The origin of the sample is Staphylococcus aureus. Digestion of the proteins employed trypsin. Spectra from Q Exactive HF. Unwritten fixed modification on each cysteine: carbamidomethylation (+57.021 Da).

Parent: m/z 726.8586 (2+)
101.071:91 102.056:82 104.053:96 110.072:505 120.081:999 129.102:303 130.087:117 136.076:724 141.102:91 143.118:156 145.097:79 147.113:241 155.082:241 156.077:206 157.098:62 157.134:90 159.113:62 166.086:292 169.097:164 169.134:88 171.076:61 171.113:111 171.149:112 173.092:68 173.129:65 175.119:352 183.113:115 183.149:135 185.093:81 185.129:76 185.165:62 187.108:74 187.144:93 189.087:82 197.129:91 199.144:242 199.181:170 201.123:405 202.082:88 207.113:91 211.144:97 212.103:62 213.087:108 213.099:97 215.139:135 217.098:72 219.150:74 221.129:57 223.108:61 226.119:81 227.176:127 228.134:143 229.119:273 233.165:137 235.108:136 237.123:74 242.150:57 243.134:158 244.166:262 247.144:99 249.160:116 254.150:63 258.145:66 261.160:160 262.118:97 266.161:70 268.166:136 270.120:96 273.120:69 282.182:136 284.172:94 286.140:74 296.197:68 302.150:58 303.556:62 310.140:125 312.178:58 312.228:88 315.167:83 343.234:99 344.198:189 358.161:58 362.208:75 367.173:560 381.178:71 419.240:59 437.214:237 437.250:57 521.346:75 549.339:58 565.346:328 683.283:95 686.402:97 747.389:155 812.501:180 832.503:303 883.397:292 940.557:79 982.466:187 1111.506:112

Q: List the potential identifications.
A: LDIEVSIMDFDR, probability 99%

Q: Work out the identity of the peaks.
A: 102.056 [Imm-E], 104.053 [Imm-M], 120.081 [Imm-F], 175.119 [y1], 201.123 [a2], 229.119 [b2], 273.120 [y2-NH3], 358.161 [int. DIE], 437.214 [y3], 683.283 [y5], 883.397 [y7], 982.466 [y8], 1111.506 [y9]

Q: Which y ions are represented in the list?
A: y1, y3, y5, y7, y8 and y9.

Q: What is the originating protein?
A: D-alanyl carrier protein (dltC, P0C426), residues 50 to 61.

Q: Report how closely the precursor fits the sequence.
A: We calculate m/z 726.8556, so the error is +4.1 ppm.